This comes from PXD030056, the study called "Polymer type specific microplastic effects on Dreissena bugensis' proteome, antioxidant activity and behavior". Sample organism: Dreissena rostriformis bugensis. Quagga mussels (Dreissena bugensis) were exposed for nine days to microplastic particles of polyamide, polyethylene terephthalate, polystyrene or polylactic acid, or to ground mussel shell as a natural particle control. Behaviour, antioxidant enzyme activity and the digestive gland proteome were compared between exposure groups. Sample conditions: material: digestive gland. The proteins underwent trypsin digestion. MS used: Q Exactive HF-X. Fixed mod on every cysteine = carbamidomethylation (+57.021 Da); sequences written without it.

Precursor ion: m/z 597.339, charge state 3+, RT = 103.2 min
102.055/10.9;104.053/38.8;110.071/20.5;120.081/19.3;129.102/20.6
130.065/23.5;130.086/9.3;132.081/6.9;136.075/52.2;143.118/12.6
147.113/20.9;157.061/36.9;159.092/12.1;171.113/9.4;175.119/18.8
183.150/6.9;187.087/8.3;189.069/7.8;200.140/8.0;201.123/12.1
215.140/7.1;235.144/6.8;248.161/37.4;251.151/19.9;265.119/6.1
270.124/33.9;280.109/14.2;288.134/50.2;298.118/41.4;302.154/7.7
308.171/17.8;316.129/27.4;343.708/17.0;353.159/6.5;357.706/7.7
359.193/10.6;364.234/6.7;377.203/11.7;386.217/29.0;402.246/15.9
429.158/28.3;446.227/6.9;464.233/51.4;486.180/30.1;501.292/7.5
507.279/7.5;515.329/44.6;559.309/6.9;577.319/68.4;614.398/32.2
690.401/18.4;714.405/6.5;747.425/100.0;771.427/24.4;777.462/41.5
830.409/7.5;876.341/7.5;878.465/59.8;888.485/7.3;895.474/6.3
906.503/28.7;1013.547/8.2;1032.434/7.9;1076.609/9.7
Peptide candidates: {"LHLHNVGVE[Methyl]YVLNLR": "30%"}
Observed mass: 1788.995 Da
What each peak is: y1 = 175.119, y3 = 402.246, y4 = 515.329, y5 = 614.398, y6 = 777.462, y9 = 1076.609, b2 = 251.151, b3 = 364.234, b4 = 501.292, b5²⁺ = 308.171, b6 = 714.405, b6²⁺ = 357.706, b7 = 771.427, b7²⁺ = 386.217, b9 = 1013.547, b9²⁺ = 507.279, H immonium = 110.071, Y immonium = 136.075